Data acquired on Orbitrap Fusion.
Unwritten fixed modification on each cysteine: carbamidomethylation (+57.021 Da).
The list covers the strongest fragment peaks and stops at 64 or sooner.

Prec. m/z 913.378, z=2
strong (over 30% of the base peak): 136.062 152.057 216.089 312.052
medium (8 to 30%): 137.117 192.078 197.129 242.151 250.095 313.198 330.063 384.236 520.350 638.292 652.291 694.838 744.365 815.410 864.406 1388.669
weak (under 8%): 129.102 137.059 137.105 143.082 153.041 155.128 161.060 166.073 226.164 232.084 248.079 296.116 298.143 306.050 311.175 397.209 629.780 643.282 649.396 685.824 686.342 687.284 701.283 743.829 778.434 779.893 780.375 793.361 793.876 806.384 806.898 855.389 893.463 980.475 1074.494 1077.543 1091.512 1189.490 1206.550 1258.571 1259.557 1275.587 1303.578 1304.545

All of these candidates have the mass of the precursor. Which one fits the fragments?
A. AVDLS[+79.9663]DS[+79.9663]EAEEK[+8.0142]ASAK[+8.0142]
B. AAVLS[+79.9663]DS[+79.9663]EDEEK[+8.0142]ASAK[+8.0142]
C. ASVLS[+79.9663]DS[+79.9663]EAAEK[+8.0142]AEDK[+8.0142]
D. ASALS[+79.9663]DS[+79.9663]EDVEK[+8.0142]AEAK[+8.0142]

Option B, AAVLS[+79.9663]DS[+79.9663]EDEEK[+8.0142]ASAK[+8.0142]. Ion matches (b and y): 7 for A, 12 for B, 1 for C and 2 for D.

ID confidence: high, 99%
Identified fragments: {"137.117": "y1-H2O", "143.082": "b2", "155.128": "y1", "226.164": "y2", "242.151": "b3", "313.198": "y3", "384.236": "y4", "520.350": "y5", "649.396": "y6", "687.284": "y12-H3PO4²⁺", "743.829": "y13-H3PO4²⁺", "778.434": "y7", "793.361": "y14-H3PO4²⁺", "793.876": "y14-H3PO4²⁺ M+1", "864.406": "p-H3PO4²⁺", "893.463": "y8", "1091.512": "y10-H3PO4", "1189.490": "y10", "1206.550": "y11-H3PO4", "1304.545": "y11"}